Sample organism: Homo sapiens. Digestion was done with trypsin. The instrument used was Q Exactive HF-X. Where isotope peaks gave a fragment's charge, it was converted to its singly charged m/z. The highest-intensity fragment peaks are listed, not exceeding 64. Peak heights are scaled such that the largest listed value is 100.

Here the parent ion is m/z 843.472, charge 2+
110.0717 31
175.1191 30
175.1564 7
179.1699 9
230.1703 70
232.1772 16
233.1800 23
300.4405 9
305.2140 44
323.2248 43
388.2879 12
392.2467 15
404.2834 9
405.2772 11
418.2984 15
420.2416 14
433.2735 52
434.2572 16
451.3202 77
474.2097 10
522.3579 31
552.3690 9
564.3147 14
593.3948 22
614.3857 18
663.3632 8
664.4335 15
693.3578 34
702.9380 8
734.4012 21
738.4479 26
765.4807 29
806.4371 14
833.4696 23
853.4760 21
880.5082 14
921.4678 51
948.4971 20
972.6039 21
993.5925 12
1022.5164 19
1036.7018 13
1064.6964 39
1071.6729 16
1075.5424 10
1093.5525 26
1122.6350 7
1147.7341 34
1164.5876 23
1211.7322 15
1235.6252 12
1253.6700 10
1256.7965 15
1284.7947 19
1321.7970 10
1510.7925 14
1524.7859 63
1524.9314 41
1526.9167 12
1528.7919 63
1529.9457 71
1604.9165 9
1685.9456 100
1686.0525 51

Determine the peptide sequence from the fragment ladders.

The precursor at m/z 843.472, charge 2+, has a neutral mass of 1684.929 Da.

y ladder as read from the C-terminus, with water plus a proton (19.018) as the base:
y1 451.3202: +432.3024 = K(+304.21)
y2 522.3579: +71.0377 = A
y3 593.3948: +71.0369 = A
y4 664.4335: +71.0387 = A
y5 765.4807: +101.0472 = T
y6 880.5082: +115.0275 = D
y7 993.5925: +113.0843 = L/I
y8 1122.6350: +129.0425 = E
y9 1253.6700: +131.0350 = M
What remains between the final y ion and the whole peptide (MH+)? 432.27 = Q with the terminal +304.21

Stepping through the b ions from the N-terminus, beginning from a proton (1.007):
b1 433.2735: +432.2662 = Q with the terminal +304.21
b2 564.3147: +131.0412 = M
b3 693.3578: +129.0431 = E
b4 806.4371: +113.0793 = L/I
b5 921.4678: +115.0307 = D
b6 1022.5164: +101.0486 = T
b7 1093.5525: +71.0361 = A
b8 1164.5876: +71.0351 = A
b9 1235.6252: +71.0376 = A
From the last b ion to the whole peptide (MH+, less water): 432.30 = K(+304.21)

The match is the peptide (tmtpro)-QMELDTAAAK(tmtpro). Its calculated mass is 1684.932 Da. The ladders do not distinguish L from I.

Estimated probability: 0.99
Peak assignments:
y1: 451.3202
y2: 522.3579
y3: 593.3948
y4: 664.4335
y5: 765.4807
y6: 880.5082
y7: 993.5925
y8: 1122.6350
y9: 1253.6700
b1: 433.2735
b2: 564.3147
b3: 693.3578
b4: 806.4371
b5: 921.4678
b6: 1022.5164
b7: 1093.5525
b8: 1164.5876
b9: 1235.6252
b7-H2O: 1075.5424
a1: 405.2772
prec: 1685.9456
whole tag: 305.2140